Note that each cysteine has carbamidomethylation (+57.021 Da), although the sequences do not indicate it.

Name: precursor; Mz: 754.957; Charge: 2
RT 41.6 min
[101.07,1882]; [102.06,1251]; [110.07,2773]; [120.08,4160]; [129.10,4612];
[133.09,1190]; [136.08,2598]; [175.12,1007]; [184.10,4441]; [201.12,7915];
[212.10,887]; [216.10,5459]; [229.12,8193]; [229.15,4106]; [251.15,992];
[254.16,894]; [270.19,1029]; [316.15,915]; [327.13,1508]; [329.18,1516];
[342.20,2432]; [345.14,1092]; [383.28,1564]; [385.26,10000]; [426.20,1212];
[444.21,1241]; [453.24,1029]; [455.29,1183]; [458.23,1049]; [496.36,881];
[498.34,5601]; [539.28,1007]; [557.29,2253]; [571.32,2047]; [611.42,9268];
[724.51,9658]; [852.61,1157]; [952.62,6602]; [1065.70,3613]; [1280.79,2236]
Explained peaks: [(229.15, "y2 +PL"), (385.26, "y3 +R"), (498.34, "y4 +I"), (611.42, "y5 +L"), (724.51, "y6 +I"), (952.62, "y7 +K[+100.0160]"), (1065.70, "y8 +L"), (1280.79, "y10 +SQ"), (229.12, "b2 +VE"), (316.15, "b3 +S"), (444.21, "b4 +Q"), (557.29, "b5 +L"), (426.20, "b4-18"), (539.28, "b5-18"), (201.12, "a2"), (216.10, "int(SQ)"), (254.16, "int(RP)"), (270.19, "int(IR)"), (327.13, "int(ESQ-18)"), (329.18, "int(SQL)"), (342.20, "int(LK[+100.0160])"), (345.14, "int(ESQ)"), (383.28, "int(LIR)"), (455.29, "int(LK[+100.0160]I)"), (458.23, "int(ESQL)"), (496.36, "int(ILIR)"), (101.07, "imm Q"), (102.06, "imm E")]
Proposed sequence: VESQLK[+100.0160]ILIRPL 90%
Molecular formula: C69H121N17O20; Calculated monoisotopic mass: 1507.8974 Da; Explained intensity: 78%; Bonds covered: 9 of 11; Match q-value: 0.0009; From protein: Aspartate aminotransferase, mitochondrial (Got2, P05202); Protein positions: 304-315; Organism: Mus musculus; Residues the ladder does not order: V1-E2, P11-L12

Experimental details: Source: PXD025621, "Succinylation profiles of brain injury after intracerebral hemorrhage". Sample origin: Mus musculus. The sample: strain: C57BL/6; material: brain tissue; treatment: sham (saline injection); time: 3 days after surgery; extract: succinyllysine-enriched peptides. Digested with trypsin. The mass spectrometer used was Q Exactive HF, with HCD as the fragmentation method.